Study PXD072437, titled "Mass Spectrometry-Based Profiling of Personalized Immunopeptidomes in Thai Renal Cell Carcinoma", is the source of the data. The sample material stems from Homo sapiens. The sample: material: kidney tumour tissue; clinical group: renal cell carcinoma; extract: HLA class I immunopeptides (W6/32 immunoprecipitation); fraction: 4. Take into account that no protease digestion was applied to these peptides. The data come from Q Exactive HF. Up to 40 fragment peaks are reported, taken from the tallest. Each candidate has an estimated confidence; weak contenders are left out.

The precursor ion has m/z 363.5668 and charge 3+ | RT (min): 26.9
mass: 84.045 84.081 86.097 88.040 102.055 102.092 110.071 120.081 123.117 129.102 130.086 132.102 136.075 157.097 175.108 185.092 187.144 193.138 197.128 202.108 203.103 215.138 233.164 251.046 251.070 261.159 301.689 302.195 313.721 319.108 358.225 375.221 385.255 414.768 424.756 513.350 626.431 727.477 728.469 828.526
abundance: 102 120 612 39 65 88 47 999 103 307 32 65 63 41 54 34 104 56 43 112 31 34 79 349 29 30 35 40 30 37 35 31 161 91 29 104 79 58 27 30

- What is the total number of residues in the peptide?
  9 amino acid residues.

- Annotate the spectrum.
  132.102 -> y1, 385.255 -> y3, 513.350 -> y4, 626.431 -> y5, 313.721 -> y5^2, 727.477 -> y6, 828.526 -> y7, 414.768 -> y7^2, 261.159 -> b2, 233.164 -> a2, 175.108 -> int(TT-CO), 185.092 -> int(TT-H2O), 187.144 -> int(LT-CO), 197.128 -> int(LT-H2O), 203.103 -> int(TT), 215.138 -> int(LT), 84.081 -> immonium K-NH3, 86.097 -> immonium L/I, 120.081 -> immonium F

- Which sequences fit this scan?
  FLTTLKPRL 0.99

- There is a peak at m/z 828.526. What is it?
  The peak at m/z 828.526 is y7: the last 7 residues (TTLKPRL), charge 1+.

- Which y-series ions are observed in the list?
  y1, y3, y4, y5, y6 and y7.

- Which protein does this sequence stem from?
  Gamma-interferon-inducible protein 16 (IFI16, Q16666), residues 552 to 560.